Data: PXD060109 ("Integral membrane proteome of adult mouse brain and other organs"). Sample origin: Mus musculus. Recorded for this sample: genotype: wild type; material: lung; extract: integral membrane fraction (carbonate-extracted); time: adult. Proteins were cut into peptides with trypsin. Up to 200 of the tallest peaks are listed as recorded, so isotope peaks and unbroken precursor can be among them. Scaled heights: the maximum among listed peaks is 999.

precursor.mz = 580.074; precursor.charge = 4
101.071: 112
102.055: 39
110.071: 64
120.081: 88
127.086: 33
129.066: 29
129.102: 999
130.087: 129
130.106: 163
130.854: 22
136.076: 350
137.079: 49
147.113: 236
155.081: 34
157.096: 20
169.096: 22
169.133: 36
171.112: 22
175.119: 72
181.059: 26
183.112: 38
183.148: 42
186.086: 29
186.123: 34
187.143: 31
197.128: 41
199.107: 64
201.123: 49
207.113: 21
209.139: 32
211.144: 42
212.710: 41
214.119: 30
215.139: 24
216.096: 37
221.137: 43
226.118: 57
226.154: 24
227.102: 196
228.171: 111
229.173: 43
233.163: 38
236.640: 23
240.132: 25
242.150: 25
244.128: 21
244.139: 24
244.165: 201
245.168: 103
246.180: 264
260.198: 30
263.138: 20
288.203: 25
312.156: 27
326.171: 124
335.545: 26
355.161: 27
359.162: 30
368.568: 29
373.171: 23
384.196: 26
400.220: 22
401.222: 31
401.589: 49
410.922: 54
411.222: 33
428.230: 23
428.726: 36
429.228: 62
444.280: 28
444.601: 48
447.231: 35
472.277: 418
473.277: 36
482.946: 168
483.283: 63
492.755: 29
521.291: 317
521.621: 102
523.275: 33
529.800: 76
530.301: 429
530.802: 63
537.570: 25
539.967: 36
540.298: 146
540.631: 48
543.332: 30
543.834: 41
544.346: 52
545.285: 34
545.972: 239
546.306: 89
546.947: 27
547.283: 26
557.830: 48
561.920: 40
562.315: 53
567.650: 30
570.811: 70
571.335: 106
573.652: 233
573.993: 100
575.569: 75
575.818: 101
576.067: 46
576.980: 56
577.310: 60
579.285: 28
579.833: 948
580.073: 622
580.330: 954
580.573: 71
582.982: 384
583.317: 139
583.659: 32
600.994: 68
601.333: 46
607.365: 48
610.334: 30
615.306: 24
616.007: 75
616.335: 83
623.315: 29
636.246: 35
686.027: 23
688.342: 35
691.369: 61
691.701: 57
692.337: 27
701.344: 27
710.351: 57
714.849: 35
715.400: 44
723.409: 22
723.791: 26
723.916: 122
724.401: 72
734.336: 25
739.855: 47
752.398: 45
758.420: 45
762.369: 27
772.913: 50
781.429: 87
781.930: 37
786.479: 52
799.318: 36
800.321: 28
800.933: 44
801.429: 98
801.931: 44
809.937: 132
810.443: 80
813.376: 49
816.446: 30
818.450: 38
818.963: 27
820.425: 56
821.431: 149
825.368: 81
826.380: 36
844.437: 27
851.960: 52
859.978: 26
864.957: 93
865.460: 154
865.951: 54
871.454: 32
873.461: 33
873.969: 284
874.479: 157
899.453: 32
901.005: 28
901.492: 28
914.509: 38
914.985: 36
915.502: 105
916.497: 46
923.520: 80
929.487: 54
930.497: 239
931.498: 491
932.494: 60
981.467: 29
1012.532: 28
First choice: QRRPLRPQVVTDDGQVPEVK
Chance of being right: 99%
Chemical formula: C99H169N33O31 | Intensity explained: 48% | Cleavages seen: 10 of 19 | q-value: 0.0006 | From protein: Adipocyte plasma membrane-associated protein (Apmap, Q9D7N9) | Organism: Mus musculus | Measured neutral mass: 2316.267 Da
Matched peaks: 147.11 -> y1, 246.18 -> y2, 472.28 -> y4, 236.64 -> y4(2+), 571.34 -> y5, 871.45 -> y8, 221.14 -> b3(2+), 410.92 -> b10(3+), 444.60 -> b11(3+), 723.92 -> b12(2+), 482.95 -> b12(3+), 781.43 -> b13(2+), 521.29 -> b13(3+), 809.94 -> b14(2+), 540.30 -> b14(3+), 873.97 -> b15(2+), 582.98 -> b15(3+), 923.52 -> b16(2+), 616.01 -> b16(3+), 691.37 -> b18(3+), 724.40 -> b19(3+), 129.10 -> y1-H2O, 130.09 -> y1-NH3, 228.17 -> y2-H2O, 930.50 -> y17-NH3(2+), 557.83 -> b9-NH3(2+), 607.37 -> b10-NH3(2+), 715.40 -> b12-NH3(2+), 772.91 -> b13-NH3(2+), 800.93 -> b14-H2O(2+), 801.43 -> b14-NH3(2+), 864.96 -> b15-H2O(2+), 865.46 -> b15-NH3(2+), 914.51 -> b16-H2O(2+), 914.99 -> b16-NH3(2+), 101.07 -> a1, 575.57 -> precursor-H2O(4+), 575.82 -> precursor-NH3(4+), 580.07 -> precursor(4+), 169.13 -> internal VP-CO, 183.11 -> internal VT-H2O, 183.15 -> internal PL-CO, 186.09 -> internal GQ, 197.13 -> internal VP, 199.11 -> internal PE-CO, 201.12 -> internal VT, 211.14 -> internal PL, 226.12 -> internal PQ, 227.10 -> internal PE, 326.17 -> internal VPE, 102.06 -> immonium E, 130.11 -> y1-H2O 13C, 229.17 -> y2-H2O 13C, 473.28 -> y4 13C, 483.28 -> b12(3+) 13C, 521.62 -> b13(3+) 13C, 540.63 -> b14(3+) 13C, 576.07 -> precursor-NH3(4+) 13C, 583.32 -> b15(3+) 13C, 691.70 -> b18(3+) 13C, 781.93 -> b13(2+) 13C, 801.93 -> b14-NH3(2+) 13C, 810.44 -> b14(2+) 13C, 874.48 -> b15(2+) 13C